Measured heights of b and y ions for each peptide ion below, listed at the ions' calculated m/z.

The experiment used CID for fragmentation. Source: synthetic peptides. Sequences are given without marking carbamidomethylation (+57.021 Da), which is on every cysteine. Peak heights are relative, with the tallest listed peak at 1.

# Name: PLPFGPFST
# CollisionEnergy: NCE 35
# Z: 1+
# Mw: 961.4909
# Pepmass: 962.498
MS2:
mz 752.361 intensity 1.000 <y7>; mz 843.440 intensity 0.100 <b8>; mz 508.240 intensity 0.060 <y5>; mz 756.408 intensity 0.050 <b7>; mz 451.219 intensity 0.040 <y4>
mz 512.287 intensity 0.040 <b5>; mz 455.265 intensity 0.020 <b4>; mz 865.445 intensity 0.020 <y8>; mz 655.309 intensity 0.010 <y6>

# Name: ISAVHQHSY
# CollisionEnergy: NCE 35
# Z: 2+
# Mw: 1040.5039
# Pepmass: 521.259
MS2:
mz 430.722 intensity 1.000 <b8^2+>; mz 671.290 intensity 0.700 <y5>; mz 464.717 intensity 0.680 <y8^2+>; mz 773.405 intensity 0.450 <b7>; mz 421.201 intensity 0.410 <y7^2+>
mz 269.113 intensity 0.320 <y2>; mz 254.648 intensity 0.290 <b5^2+>; mz 508.288 intensity 0.290 <b5>; mz 841.395 intensity 0.270 <y7>; mz 387.206 intensity 0.220 <b7^2+>
mz 770.358 intensity 0.190 <y6>; mz 406.172 intensity 0.170 <y3>; mz 534.231 intensity 0.160 <y4>; mz 336.148 intensity 0.150 <y5^2+>; mz 636.346 intensity 0.130 <b6>
mz 928.427 intensity 0.130 <y8>; mz 272.160 intensity 0.110 <b3>; mz 385.683 intensity 0.110 <y6^2+>; mz 371.229 intensity 0.100 <b4>; mz 182.081 intensity 0.080 <y1>
mz 201.123 intensity 0.080 <b2>; mz 860.437 intensity 0.020 <b8>

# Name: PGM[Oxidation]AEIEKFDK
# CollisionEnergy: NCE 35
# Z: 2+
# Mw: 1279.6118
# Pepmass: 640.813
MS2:
mz 567.760 intensity 1.000 <b10^2+>; mz 779.430 intensity 1.000 <y6>; mz 592.287 intensity 0.964 <y10^2+>; mz 563.776 intensity 0.821 <y9^2+>; mz 615.281 intensity 0.786 <b6>
mz 537.303 intensity 0.714 <y4>; mz 1134.514 intensity 0.714 <b10>; mz 744.323 intensity 0.679 <b7>; mz 979.509 intensity 0.679 <y8>; mz 908.472 intensity 0.643 <y7>
mz 409.208 intensity 0.607 <y3>; mz 872.418 intensity 0.536 <b8>; mz 502.197 intensity 0.428 <b5>; mz 666.346 intensity 0.428 <y5>; mz 373.154 intensity 0.322 <b4>
mz 302.117 intensity 0.286 <b3>; mz 490.258 intensity 0.250 <y8^2+>; mz 1019.487 intensity 0.250 <b9>; mz 510.247 intensity 0.214 <b9^2+>; mz 1183.566 intensity 0.214 <y10>
mz 262.140 intensity 0.179 <y2>; mz 436.713 intensity 0.179 <b8^2+>; mz 454.740 intensity 0.179 <y7^2+>; mz 390.219 intensity 0.071 <y6^2+>; mz 1126.545 intensity 0.071 <y9>
mz 333.676 intensity 0.036 <y5^2+>

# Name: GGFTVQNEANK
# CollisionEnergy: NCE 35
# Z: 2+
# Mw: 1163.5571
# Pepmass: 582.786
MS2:
mz 452.230 intensity 1.000 <y8^2+>; mz 703.337 intensity 1.000 <y6>; mz 802.405 intensity 0.393 <y7>; mz 462.235 intensity 0.322 <b5>; mz 525.764 intensity 0.322 <y9^2+>
mz 704.336 intensity 0.322 <b7>; mz 575.278 intensity 0.303 <y5>; mz 903.453 intensity 0.303 <y8>; mz 904.416 intensity 0.214 <b9>; mz 363.166 intensity 0.143 <b4>
mz 461.235 intensity 0.143 <y4>; mz 1018.459 intensity 0.125 <b10>; mz 261.156 intensity 0.107 <y2>; mz 332.193 intensity 0.107 <y3>; mz 262.119 intensity 0.071 <b3>
mz 554.275 intensity 0.071 <y10^2+>; mz 590.293 intensity 0.071 <b6>; mz 833.379 intensity 0.071 <b8>

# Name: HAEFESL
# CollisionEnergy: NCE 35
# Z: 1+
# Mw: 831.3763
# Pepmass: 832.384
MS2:
mz 614.257 intensity 1.000 <b5>; mz 701.289 intensity 0.560 <b6>; mz 485.214 intensity 0.270 <b4>; mz 338.146 intensity 0.160 <b3>; mz 624.288 intensity 0.080 <y5>
mz 348.177 intensity 0.040 <y3>; mz 695.325 intensity 0.040 <y6>; mz 495.245 intensity 0.030 <y4>

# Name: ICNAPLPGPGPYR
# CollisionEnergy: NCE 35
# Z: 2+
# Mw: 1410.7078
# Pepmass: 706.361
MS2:
mz 743.383 intensity 1.000 <y7>; mz 953.520 intensity 0.920 <y9>; mz 669.339 intensity 0.480 <b6>; mz 459.202 intensity 0.310 <b4>; mz 1138.600 intensity 0.210 <y11>
mz 274.122 intensity 0.110 <b2>; mz 589.309 intensity 0.070 <y5>; mz 1024.557 intensity 0.070 <y10>; mz 649.819 intensity 0.060 <y12^2+>; mz 388.165 intensity 0.050 <b3>
mz 646.331 intensity 0.050 <y6>; mz 823.413 intensity 0.050 <b8>; mz 556.255 intensity 0.040 <b5>; mz 477.264 intensity 0.030 <y9^2+>; mz 492.257 intensity 0.030 <y4>
mz 856.468 intensity 0.030 <y8>; mz 1237.603 intensity 0.030 <b12>; mz 569.804 intensity 0.020 <y11^2+>; mz 920.466 intensity 0.020 <b9>; mz 977.487 intensity 0.020 <b10>
mz 435.235 intensity 0.010 <y3>; mz 512.782 intensity 0.010 <y10^2+>